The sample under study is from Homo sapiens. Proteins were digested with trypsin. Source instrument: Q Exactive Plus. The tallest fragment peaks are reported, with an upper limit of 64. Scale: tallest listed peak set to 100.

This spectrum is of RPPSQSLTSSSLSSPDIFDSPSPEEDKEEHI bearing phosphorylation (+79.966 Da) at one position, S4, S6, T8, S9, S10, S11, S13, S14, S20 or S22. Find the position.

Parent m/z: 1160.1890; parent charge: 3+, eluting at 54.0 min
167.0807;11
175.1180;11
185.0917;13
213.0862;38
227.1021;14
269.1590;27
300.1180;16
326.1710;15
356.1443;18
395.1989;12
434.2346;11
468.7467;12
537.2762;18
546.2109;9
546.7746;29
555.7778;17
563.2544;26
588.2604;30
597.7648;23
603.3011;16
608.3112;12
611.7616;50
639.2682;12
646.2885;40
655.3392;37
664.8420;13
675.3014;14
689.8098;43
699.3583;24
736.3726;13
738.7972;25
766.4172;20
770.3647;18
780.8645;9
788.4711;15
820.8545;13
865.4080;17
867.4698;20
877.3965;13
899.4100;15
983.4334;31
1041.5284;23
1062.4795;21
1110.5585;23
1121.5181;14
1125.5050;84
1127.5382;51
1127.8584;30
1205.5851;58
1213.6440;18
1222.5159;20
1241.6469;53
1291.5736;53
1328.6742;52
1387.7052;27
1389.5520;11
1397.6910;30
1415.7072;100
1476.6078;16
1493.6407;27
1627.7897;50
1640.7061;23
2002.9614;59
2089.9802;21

The peptide is RPPSQSLTSSSLSSPDIFDSPS(ph)PEEDKEEHI, with the modification on S22. ion(s): y11 at 1389.5520 and b20 at 2089.9802 | fits: S22 | does not fit: S20. Evidence: b14 at 1415.7072, b16 at 1627.7897 and b19 at 2002.9614. Fits S22. Does not fit S14. Ion evidence (b13 at 1328.6742, b14 at 1415.7072 and b19 at 2002.9614) fits S22, not S13.

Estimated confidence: firm, 99%
What each peak is:
- 167.08: internal PS-H2O
- 185.09: internal PS
- 213.09: internal PD
- 227.10: internal PE
- 269.16: y2
- 300.12: internal SPD
- 326.17: internal PDI
- 356.14: internal PEE
- 434.23: b8 2+
- 468.75: b9-H2O 2+
- 555.78: b11-H2O 2+
- 563.25: y9 2+
- 588.26: internal PDIFD
- 597.76: y10-H3PO4 2+
- 646.29: y11-H3PO4 2+
- 655.34: y5
- 664.84: b13 2+
- 689.81: y12-H3PO4 2+
- 699.36: b14-H2O 2+
- 738.80: y12 2+
- 766.42: b7
- 770.36: y6
- 820.85: y14-H3PO4 2+
- 867.47: b8
- 877.40: y15-H3PO4 2+
- 899.41: y7
- 983.43: y17-H3PO4 2+
- 1041.53: b10
- 1110.56: b11-H2O
- 1125.51: y9
- 1127.54: parent-H3PO4 3+
- 1213.64: a12
- 1241.65: b12
- 1291.57: y11-H3PO4
- 1328.67: b13
- 1387.71: a14
- 1389.55: y11
- 1397.69: b14-H2O
- 1415.71: b14
- 1493.64: y13-H3PO4
- 1627.79: b16
- 1640.71: y14-H3PO4
- 2002.96: b19
- 2089.98: b20